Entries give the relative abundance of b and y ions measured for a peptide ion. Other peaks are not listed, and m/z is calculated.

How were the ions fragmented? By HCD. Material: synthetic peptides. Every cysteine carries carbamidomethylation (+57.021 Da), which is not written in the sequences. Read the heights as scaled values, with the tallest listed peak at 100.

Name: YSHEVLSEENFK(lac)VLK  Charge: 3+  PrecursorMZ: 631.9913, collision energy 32
[147.1128,74] [y1]
[251.1026,4] [b2]
[260.1969,40] [y2]
[353.7285,13] [y5(2+)]
[359.2653,33] [y3]
[365.1819,1] [b6(2+)]
[388.1616,16] [b3]
[408.6980,3] [b7(2+)]
[410.7500,2] [y6(2+)]
[517.2042,21] [b4]
[537.7405,3] [b9(2+)]
[559.3813,53] [y4]
[616.2725,100] [b5]
[668.2962,5] [b11(2+)]
[689.3848,1] [y11(2+)]
[706.4498,33] [y5]
[729.3566,40] [b6]
[816.3887,16] [b7]
[820.4927,50] [y6]
[822.4356,5] [y13(2+)]
[874.4305,6] [b14(2+)]
[945.4312,16] [b8]
[949.5353,40] [y7]
[1074.4739,6] [b9]
[1078.5779,3] [y8]
[1165.6100,18] [y9]
[1188.5167,5] [b10]
[1335.5852,6] [b11]

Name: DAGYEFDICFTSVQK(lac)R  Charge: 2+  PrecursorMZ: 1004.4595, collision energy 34
[175.1190,60] [y1]
[187.0713,41] [b2]
[244.0928,90] [b3]
[375.2350,20] [y2]
[407.1561,21] [b4]
[503.2936,63] [y3]
[536.1987,29] [b5]
[602.3621,23] [y4]
[683.2672,12] [b6]
[689.3940,67] [y5]
[790.4418,61] [y6]
[798.2941,11] [b7]
[937.5101,100] [y7]

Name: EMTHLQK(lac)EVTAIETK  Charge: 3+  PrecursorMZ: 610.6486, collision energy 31
[147.1128,58] [y1]
[248.1605,65] [y2]
[261.0904,7] [b2]
[331.6896,10] [y6(2+)]
[377.2031,13] [y3]
[470.7315,15] [b7(2+)]
[490.2871,27] [y4]
[499.1969,7] [b4]
[535.2527,12] [b8(2+)]
[545.8032,4] [y9(2+)]
[561.3243,35] [y5]
[635.3108,1] [b10(2+)]
[662.3719,100] [y6]
[727.3714,2] [b12(2+)]
[740.3396,17] [b6]
[761.4404,39] [y7]
[785.4278,14] [y13(2+)]
[791.8927,5] [b13(2+)]
[842.4166,3] [b14(2+)]
[890.4829,19] [y8]
[940.4557,6] [b7]
[1069.4983,11] [b8]
[1218.6576,1] [y10]

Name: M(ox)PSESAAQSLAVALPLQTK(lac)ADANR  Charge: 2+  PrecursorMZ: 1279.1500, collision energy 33
[175.1190,7] [y1]
[245.0954,9] [b2]
[289.1619,2] [y2]
[332.1275,2] [b3]
[360.1990,24] [y3]
[461.1701,6] [b4]
[475.2259,4] [y4]
[546.2631,5] [y5]
[548.2021,5] [b5]
[619.2392,5] [b6]
[690.2763,7] [b7]
[746.3792,4] [y6]
[818.3349,4] [b8]
[847.4268,9] [y7]
[905.3669,4] [b9]
[975.4854,5] [y8]
[1018.4510,2] [b10]
[1088.5695,3] [y9]
[1089.4882,4] [b11]
[1185.6222,100] [y10]
[1188.5565,3] [b12]
[1259.5936,1] [b13]
[1298.7063,27] [y11]
[1369.7434,47] [y12]
[1468.8118,24] [y13]
[1539.8489,26] [y14]
[1652.9330,9] [y15]
[1739.9650,16] [y16]
[1868.0236,6] [y17]
[1939.0607,6] [y18]

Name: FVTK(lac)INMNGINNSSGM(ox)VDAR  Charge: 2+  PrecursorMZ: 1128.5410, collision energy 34
[175.1190,22] [y1]
[246.1561,100] [y2]
[247.1441,32] [b2]
[348.1918,13] [b3]
[361.1830,23] [y3]
[460.2514,7] [y4]
[548.3079,25] [b4]
[607.2868,3] [y5]
[661.3920,7] [b5]
[664.3083,8] [y6]
[751.3403,10] [y7]
[838.3723,10] [y8]
[906.4753,5] [b7]
[952.4153,9] [y9]
[1066.4583,30] [y10]
[1179.5422,6] [y11]
[1236.5637,16] [y12]
[1350.6067,16] [y13]
[1481.6471,14] [y14]
[1595.6901,25] [y15]
[1708.7742,5] [y16]

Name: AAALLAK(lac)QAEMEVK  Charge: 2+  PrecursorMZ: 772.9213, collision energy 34
[143.0815,24] [b2]
[147.1128,100] [y1]
[214.1186,63] [b3]
[246.1812,26] [y2]
[327.2027,28] [b4]
[440.2867,12] [b5]
[506.2643,27] [y4]
[635.3069,24] [y5]
[706.3440,16] [y6]
[834.4026,30] [y7]
[1034.5187,32] [y8]
[1105.5558,36] [y9]
[1218.6399,33] [y10]

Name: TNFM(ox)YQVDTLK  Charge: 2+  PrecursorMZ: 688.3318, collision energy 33
[147.1128,63] [y1]
[216.0979,76] [b2]
[260.1969,42] [y2]
[361.2445,24] [y3]
[363.1663,29] [b3]
[476.2715,41] [y4]
[575.3399,17] [y5]
[866.4618,100] [y7]
[1013.4972,46] [y8]
[1160.5657,15] [y9]

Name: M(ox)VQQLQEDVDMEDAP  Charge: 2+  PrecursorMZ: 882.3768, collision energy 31
[116.0706,100] [y1]
[187.1077,26] [y2]
[247.1111,8] [b2]
[302.1347,3] [y3]
[375.1697,6] [b3]
[503.2282,15] [b4]
[616.3123,36] [b5]
[744.3709,12] [b6]
[873.4135,35] [b7]
[891.3400,5] [y8]
[988.4404,27] [b8]
[1020.3826,5] [y9]
[1087.5088,12] [b9]
[1202.5358,12] [b10]

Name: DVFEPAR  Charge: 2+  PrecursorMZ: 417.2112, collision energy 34
[175.1190,67] [y1]
[215.1026,18] [b2]
[246.1561,4] [y2]
[343.2088,100] [y3]
[472.2514,24] [y4]
[619.3198,97] [y5]

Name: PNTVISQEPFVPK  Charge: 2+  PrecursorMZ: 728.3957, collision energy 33
[147.1128,31] [y1]
[212.1030,50] [b2]
[244.1656,100] [y2]
[313.1506,57] [b3]
[343.2340,11] [y3]
[412.2191,34] [b4]
[525.3031,12] [b5]
[587.3552,31] [y5]
[716.3978,8] [y6]
[740.3937,3] [b7]
[844.4564,4] [y7]
[869.4363,15] [b8]
[931.4883,47] [y8]
[1044.5724,44] [y9]
[1113.5575,6] [b10]
[1143.6409,17] [y10]
[1244.6885,17] [y11]
[1358.7314,5] [y12]

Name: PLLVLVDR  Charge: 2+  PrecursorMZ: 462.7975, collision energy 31
[175.1190,26] [y1]
[211.1441,72] [b2]
[251.6528,1] [y4(2+)]
[290.1459,3] [y2]
[301.1870,1] [y5(2+)]
[324.2282,26] [b3]
[357.7291,1] [y6(2+)]
[389.2143,12] [y3]
[414.2711,1] [y7(2+)]
[423.2966,7] [b4]
[502.2984,39] [y4]
[536.3807,2] [b5]
[601.3668,55] [y5]
[635.4490,1] [b6]
[714.4509,100] [y6]
[750.4760,1] [b7]
[827.5349,32] [y7]

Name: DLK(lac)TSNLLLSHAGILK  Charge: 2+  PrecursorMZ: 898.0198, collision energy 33
[147.1128,22] [y1]
[229.1183,21] [b2]
[260.1969,21] [y2]
[373.2809,5] [y3]
[429.2344,100] [b3]
[430.3024,22] [y4]
[501.3395,27] [y5]
[530.2820,19] [b4]
[579.3243,24] [b10(2+)]
[638.3984,34] [y6]
[683.9062,4] [y13(2+)]
[725.4304,64] [y7]
[783.9643,14] [y14(2+)]
[838.5145,55] [y8]
[844.4411,22] [b7]
[951.5986,62] [y9]
[957.5251,8] [b8]
[1064.6826,29] [y10]
[1178.7256,32] [y11]
[1265.7576,68] [y12]
[1366.8053,93] [y13]
[1422.7587,6] [b13]
[1535.8428,7] [b14]
[1566.9214,9] [y14]
[1648.9269,3] [b15]

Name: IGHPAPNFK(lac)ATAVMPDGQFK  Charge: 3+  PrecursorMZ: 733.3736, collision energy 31
[147.1128,9] [y1]
[171.1128,4] [b2]
[240.1343,1] [y4(2+)]
[294.1812,8] [y2]
[308.1717,23] [b3]
[344.1823,2] [b7(2+)]
[346.1741,11] [y6(2+)]
[405.2245,6] [b4]
[411.6944,2] [y7(2+)]
[417.7165,3] [b8(2+)]
[422.2398,6] [y3]
[461.2286,4] [y8(2+)]
[476.2616,16] [b5]
[479.2613,34] [y4]
[496.7471,2] [y9(2+)]
[517.7745,18] [b9(2+)]
[553.2931,14] [b10(2+)]
[582.7896,1] [y11(2+)]
[594.2882,10] [y5]
[603.8170,7] [b11(2+)]
[639.3355,6] [b12(2+)]
[687.3573,9] [b7]
[688.8697,4] [b13(2+)]
[691.3409,100] [y6]
[822.3815,42] [y7]
[834.4257,14] [b8]
[860.4298,1] [b16(2+)]
[888.9406,1] [b17(2+)]
[921.4499,31] [y8]
[992.4870,14] [y9]
[1014.5040,1] [y18(2+)]
[1034.5417,13] [b9]
[1093.5347,21] [y10]
[1105.5789,10] [b10]
[1164.5718,15] [y11]
[1277.6637,5] [b12]
[1364.6879,1] [y12]
[1376.7321,2] [b13]
[1507.7726,1] [b14]